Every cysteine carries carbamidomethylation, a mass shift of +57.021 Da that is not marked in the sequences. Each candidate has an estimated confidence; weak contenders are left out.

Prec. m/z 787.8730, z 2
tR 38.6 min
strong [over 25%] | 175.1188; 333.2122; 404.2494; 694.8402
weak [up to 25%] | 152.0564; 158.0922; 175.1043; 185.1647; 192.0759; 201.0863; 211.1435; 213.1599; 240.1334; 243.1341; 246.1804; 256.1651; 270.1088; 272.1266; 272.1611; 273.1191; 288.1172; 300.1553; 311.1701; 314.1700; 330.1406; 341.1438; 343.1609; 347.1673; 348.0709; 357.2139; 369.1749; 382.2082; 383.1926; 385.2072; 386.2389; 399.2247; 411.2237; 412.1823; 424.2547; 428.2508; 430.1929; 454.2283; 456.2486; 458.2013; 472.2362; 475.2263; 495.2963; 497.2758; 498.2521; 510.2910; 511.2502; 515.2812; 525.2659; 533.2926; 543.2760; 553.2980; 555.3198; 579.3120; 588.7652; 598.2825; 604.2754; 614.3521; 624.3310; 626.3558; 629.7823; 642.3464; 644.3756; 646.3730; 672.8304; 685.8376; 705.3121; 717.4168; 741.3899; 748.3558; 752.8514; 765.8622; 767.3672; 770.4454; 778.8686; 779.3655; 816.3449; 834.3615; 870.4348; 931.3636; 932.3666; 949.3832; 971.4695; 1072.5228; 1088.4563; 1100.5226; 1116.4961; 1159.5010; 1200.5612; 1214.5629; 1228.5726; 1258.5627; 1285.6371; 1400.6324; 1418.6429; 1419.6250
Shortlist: {"ADIVARDETEQGDR": "99%"}
Mods: none | Error: -1.1 ppm | Matched intensity: 48% | Protein's organism: Ruegeria pomeroyi | Stretches of unproven order: A1-D2, A5-R6, G12-D13
Peaks accounted for: 158.0922 y1-NH3, 175.1188 y1, 185.1647 internal IV-CO, 213.1599 internal IV, 272.1611 a3, 273.1191 y2-NH3, 300.1553 b3, 330.1406 y3-NH3, 347.1673 y3, 399.2247 b4, 458.2013 y4-NH3, 475.2263 y4, 588.7652 y10++, 604.2754 y5, 626.3558 b6, 629.7823 y11-NH3++, 685.8376 y12-H2O++, 694.8402 y12++, 705.3121 y6, 741.3899 b7, 778.8686 prec-H2O++, 779.3655 prec-NH3++, 816.3449 y7-H2O, 834.3615 y7, 870.4348 b8, 931.3636 y8-H2O, 932.3666 y8-NH3, 949.3832 y8, 971.4695 b9, 1072.5228 a10, 1088.4563 y9-NH3, 1100.5226 b10, 1159.5010 y10-NH3, 1228.5726 b11, 1258.5627 y11-NH3, 1400.6324 b13

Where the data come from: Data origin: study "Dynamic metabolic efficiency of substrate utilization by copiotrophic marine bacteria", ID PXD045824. The study's record names Alteromonas macleodii and Ruegeria pomeroyi DSS-3. Sample details: strain: DSS-3; material: cells; medium: glucose + acetate. Proteolysis was carried out with trypsin. Source instrument: Orbitrap Fusion.